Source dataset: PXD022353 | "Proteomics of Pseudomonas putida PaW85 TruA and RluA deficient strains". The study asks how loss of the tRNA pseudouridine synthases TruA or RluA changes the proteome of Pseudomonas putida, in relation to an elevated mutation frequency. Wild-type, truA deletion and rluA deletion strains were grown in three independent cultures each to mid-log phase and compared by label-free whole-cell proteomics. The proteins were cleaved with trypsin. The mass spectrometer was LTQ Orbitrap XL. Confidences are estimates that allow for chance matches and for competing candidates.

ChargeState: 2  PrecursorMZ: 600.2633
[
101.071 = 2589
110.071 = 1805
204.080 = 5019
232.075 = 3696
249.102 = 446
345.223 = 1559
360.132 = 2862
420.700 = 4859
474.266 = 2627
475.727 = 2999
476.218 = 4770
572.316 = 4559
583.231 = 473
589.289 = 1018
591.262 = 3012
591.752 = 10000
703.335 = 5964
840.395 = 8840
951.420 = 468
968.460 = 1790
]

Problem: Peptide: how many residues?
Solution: Residue count: 10.

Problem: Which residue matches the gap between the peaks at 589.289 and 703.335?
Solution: Spacing 114.046 -> asparagine (N), residue mass 114.043.

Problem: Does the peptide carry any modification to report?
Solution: Yes. Modification list: carbamidomethylation on C1.

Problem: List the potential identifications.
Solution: C[Carbamidomethyl]AQHNDELGR [99%]

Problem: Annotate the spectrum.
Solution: Q immonium 101.07; H immonium 110.07; a2 204.08; b2 232.08; y3 345.22; b3 360.13; y7++ 420.70; y4 474.27; y8-H2O++ 475.73; y8-NH3++ 476.22; y5 589.29; parent-H2O++ 591.26; parent-NH3++ 591.75; y6 703.34; y7 840.40; y8-NH3 951.42; y8 968.46